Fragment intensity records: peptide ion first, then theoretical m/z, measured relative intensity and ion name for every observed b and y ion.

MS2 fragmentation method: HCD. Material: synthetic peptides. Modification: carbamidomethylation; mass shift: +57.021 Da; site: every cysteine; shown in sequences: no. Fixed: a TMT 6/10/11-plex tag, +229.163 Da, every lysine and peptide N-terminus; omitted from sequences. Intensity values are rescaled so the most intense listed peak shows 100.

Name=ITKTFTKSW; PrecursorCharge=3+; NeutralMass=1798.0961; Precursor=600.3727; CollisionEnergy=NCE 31
728.932 [100] [y8++]
525.342 [35] [b5++]
343.254 [34] [b1+]
750.435 [24] [y4+]
678.408 [20] [y7++]
401.284 [19] [b3++]
897.503 [19] [y5+]
451.807 [18] [b4++]
649.387 [16] [y3+]
575.865 [15] [b6++]
998.551 [15] [y6+]
444.302 [9] [b2+]
292.129 [2] [y2+]
$$$$

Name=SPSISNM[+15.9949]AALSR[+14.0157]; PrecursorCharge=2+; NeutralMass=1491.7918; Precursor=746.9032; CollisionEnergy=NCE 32
317.202 [100] [b1+]
189.135 [37] [y1+]
1176.604 [28] [y11+]
701.403 [20] [b5+]
815.446 [20] [b6+]
614.371 [16] [b4+]
588.806 [13] [y11++]
501.287 [7] [b3+]
531.325 [7] [y5+]
879.435 [7] [y8+]
1104.556 [6] [b9+]
460.288 [5] [y4+]
1079.551 [5] [y10+]
1304.672 [5] [b11+]
276.167 [4] [y2+]
1033.519 [4] [b8+]
1217.640 [4] [b10+]
992.519 [3] [y9+]
389.251 [2] [y3+]
$$$$

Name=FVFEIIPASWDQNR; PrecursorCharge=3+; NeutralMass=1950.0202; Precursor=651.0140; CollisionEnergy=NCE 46
752.418 [100] [b4+]
476.307 [53] [b2+]
623.375 [49] [b3+]
377.239 [43] [b1+]
417.220 [30] [y3+]
973.449 [23] [y8+]
175.119 [16] [y1+]
805.359 [14] [y6+]
876.396 [14] [y7+]
865.502 [11] [b5+]
532.247 [8] [y4+]
718.327 [6] [y5+]
289.162 [3] [y2+]
$$$$

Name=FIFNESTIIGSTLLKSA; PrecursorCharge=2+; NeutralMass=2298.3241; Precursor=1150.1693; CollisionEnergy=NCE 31
1062.130 [100] [b15++]
1005.614 [70] [y8+]
1118.698 [54] [y9+]
1294.724 [45] [b9+]
490.323 [44] [b2+]
1105.646 [43] [b16++]
1181.640 [43] [b8+]
377.239 [42] [b1+]
880.477 [36] [b5+]
534.345 [30] [y3+]
637.391 [30] [b3+]
1068.556 [28] [b7+]
1419.862 [28] [y12+]
967.509 [20] [b6+]
647.429 [19] [y4+]
751.434 [19] [b4+]
1231.782 [18] [y10+]
1810.016 [17] [y15+]
1332.830 [15] [y11+]
1662.948 [13] [y14+]
948.593 [12] [y7+]
861.561 [11] [y6+]
760.513 [10] [y5+]
1548.905 [10] [y13+]
1351.746 [8] [b10+]
1438.778 [6] [b11+]
1765.994 [6] [b14+]
1923.100 [6] [y16+]
1652.910 [3] [b13+]
$$$$

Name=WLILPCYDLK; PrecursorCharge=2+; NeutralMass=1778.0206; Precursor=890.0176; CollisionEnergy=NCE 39
529.334 [100] [b2+]
642.418 [92] [b3+]
1024.533 [87] [y6+]
416.250 [77] [b1+]
489.360 [70] [y2+]
755.502 [48] [b4+]
376.276 [35] [y1+]
1137.618 [20] [y7+]
604.387 [11] [y3+]
767.450 [8] [y4+]
927.481 [7] [y5+]
1250.702 [7] [y8+]
1290.675 [7] [b8+]
1363.786 [4] [y9+]
512.770 [3] [y6++]
$$$$

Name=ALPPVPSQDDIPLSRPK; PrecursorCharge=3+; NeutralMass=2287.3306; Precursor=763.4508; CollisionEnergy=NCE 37
414.291 [100] [b2+]
301.207 [74] [b1+]
520.345 [56] [y7++]
791.444 [39] [y12++]
938.031 [30] [y15++]
926.598 [26] [y6+]
707.465 [25] [b5+]
473.328 [21] [y2+]
463.803 [20] [y6++]
1581.880 [13] [y12+]
577.858 [12] [y8++]
1039.682 [11] [y7+]
511.344 [9] [b3+]
889.504 [6] [y14++]
1154.709 [5] [y8+]
376.276 [4] [y1+]
742.917 [4] [y11++]
840.978 [4] [y13++]
1249.663 [4] [b10+]
716.462 [3] [y4+]
1269.736 [3] [y9+]
829.546 [2] [y5+]
1484.827 [2] [y11+]
1778.001 [2] [y14+]
358.734 [1] [y4++]
608.397 [1] [b4+]
629.430 [1] [y3+]
635.372 [1] [y9++]
891.550 [1] [b7+]
1397.795 [1] [y10+]
$$$$

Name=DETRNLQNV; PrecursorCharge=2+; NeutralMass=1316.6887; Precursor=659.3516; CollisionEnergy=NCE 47
345.197 [100] [b1+]
474.240 [90] [b2+]
575.287 [60] [b3+]
366.198 [49] [b4++]
423.219 [28] [b5++]
973.506 [25] [y8+]
844.464 [22] [y7+]
543.791 [16] [b7++]
232.129 [11] [y2+]
118.086 [9] [y1+]
479.761 [8] [b6++]
743.416 [8] [y6+]
731.389 [7] [b4+]
600.812 [6] [b8++]
360.188 [5] [y3+]
587.315 [5] [y5+]
958.516 [5] [b6+]
$$$$

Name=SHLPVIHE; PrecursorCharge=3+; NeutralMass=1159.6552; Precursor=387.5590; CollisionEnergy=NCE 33
454.261 [100] [b2+]
285.119 [58] [y2+]
317.202 [25] [b1+]
594.325 [18] [y5+]
227.634 [16] [b2++]
398.203 [16] [y3+]
297.666 [15] [y5++]
567.345 [14] [b3+]
497.272 [7] [y4+]
332.703 [5] [b4++]
148.060 [4] [y1+]
284.176 [4] [b3++]
382.237 [4] [b5++]
763.466 [2] [b5+]
$$$$

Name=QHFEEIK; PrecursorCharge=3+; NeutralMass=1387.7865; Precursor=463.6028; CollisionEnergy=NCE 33
495.288 [100] [b2+]
376.276 [67] [y1+]
120.081 [65] [immonium F]
386.203 [52] [b4++]
618.402 [45] [y3+]
489.360 [43] [y2+]
450.724 [39] [b5++]
248.147 [32] [b2++]
747.445 [31] [y4+]
321.682 [27] [b3++]
358.229 [26] [b1+]
900.441 [6] [b5+]
642.356 [5] [b3+]
771.399 [4] [b4+]
894.513 [4] [y5+]
245.184 [2] [y2++]
507.266 [2] [b6++]
516.290 [2] [y6++]
$$$$

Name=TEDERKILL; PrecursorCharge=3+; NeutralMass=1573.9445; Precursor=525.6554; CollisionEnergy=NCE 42
575.287 [100] [b3+]
500.839 [92] [y6++]
460.260 [18] [b2+]
436.318 [11] [y5++]
331.218 [9] [b1+]
245.186 [6] [y2+]
704.330 [6] [b4+]
430.719 [5] [b5++]
715.528 [4] [y4+]
860.431 [4] [b5+]
132.102 [3] [y1+]
558.353 [3] [y7++]
622.874 [2] [y8++]
$$$$

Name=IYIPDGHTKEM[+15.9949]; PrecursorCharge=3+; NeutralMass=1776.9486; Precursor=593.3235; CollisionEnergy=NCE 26
474.245 [100] [y6++]
831.481 [87] [b5+]
619.402 [57] [b3+]
580.284 [48] [y8++]
753.401 [40] [y4+]
888.503 [36] [b6+]
513.284 [34] [b7++]
563.808 [28] [b8++]
445.734 [21] [y5++]
652.354 [21] [y3+]
506.318 [17] [b2+]
343.254 [7] [b1+]
718.358 [7] [y10++]
1062.509 [6] [y7+]
166.053 [5] [y1+]
742.437 [5] [b9++]
1159.562 [4] [y8+]
636.826 [3] [y9++]
295.096 [2] [y2+]
377.204 [2] [y4++]
947.482 [2] [y6+]
$$$$

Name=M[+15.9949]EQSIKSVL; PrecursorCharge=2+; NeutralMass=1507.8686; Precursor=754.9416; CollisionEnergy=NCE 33
689.394 [100] [b8++]
639.860 [65] [b7++]
596.344 [51] [b6++]
675.460 [40] [y4+]
377.206 [37] [b1+]
506.248 [26] [b2+]
1132.677 [26] [y8+]
875.576 [24] [y6+]
1003.635 [24] [y7+]
788.544 [19] [y5+]
634.307 [12] [b3+]
231.170 [10] [y2+]
834.423 [10] [b5+]
132.102 [1] [y1+]
$$$$